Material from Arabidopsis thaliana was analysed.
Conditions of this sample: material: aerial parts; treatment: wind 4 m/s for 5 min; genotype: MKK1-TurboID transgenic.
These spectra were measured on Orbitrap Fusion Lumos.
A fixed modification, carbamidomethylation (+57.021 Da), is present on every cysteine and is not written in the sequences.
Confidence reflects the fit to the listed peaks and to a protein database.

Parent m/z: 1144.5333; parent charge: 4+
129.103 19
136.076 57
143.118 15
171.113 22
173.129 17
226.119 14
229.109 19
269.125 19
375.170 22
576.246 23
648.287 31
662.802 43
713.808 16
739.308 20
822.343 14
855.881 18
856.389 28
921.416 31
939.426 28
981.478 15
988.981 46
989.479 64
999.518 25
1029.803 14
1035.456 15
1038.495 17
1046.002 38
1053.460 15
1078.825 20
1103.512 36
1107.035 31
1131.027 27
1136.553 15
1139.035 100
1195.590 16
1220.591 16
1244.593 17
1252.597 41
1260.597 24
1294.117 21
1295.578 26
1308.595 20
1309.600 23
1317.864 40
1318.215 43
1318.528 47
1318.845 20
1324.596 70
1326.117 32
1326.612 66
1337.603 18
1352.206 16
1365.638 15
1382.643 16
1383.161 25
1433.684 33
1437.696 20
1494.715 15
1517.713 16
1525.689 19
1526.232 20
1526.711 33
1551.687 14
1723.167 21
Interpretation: no reliable match